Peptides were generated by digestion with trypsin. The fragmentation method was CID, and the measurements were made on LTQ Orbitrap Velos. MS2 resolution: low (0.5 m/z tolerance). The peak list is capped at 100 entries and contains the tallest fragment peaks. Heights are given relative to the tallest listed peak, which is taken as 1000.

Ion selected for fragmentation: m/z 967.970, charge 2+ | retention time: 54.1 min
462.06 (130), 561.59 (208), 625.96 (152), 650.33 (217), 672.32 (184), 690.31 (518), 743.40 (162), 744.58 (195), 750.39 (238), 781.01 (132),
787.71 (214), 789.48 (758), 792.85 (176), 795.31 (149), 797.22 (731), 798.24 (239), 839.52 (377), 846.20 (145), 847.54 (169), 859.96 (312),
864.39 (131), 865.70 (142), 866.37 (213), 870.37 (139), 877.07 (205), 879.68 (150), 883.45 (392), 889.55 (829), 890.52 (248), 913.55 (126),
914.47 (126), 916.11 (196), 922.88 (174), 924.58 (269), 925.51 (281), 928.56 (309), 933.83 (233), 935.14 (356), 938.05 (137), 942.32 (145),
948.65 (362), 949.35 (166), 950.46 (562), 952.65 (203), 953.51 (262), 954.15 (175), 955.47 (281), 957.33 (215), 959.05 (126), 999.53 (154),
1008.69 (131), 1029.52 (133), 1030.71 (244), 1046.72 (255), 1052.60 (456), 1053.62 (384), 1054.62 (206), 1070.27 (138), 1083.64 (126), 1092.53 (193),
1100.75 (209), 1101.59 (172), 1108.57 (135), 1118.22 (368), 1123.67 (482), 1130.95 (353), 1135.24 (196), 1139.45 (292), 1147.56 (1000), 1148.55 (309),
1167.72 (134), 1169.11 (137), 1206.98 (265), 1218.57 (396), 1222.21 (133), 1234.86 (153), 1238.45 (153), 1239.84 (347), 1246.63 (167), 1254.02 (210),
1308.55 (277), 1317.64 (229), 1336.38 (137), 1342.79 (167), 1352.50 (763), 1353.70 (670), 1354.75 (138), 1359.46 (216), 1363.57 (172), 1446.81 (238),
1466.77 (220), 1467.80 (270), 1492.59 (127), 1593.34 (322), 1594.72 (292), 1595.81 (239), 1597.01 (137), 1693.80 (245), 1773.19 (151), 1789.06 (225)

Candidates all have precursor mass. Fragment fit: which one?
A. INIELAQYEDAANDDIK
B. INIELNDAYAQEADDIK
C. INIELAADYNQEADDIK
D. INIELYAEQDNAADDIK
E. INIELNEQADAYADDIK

B
Matched b and y ion counts: 4 for A, 12 for B, 6 for C, 6 for D and 8 for E.

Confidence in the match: 0.99
Peak labels:
y6: 690.31
y8: 889.55
y9: 1052.60
y10: 1123.67
y11: 1238.45
y12: 1352.50
y14: 1594.72
b8: 883.45
y6-H2O: 672.32
b7-NH3: 795.31
b8-NH3: 866.37
b9-NH3: 1029.52
p-H2O²⁺: 959.05
y8 isotope: 890.52
y9 isotope: 1053.62
y12 isotope: 1353.70
y14 isotope: 1595.81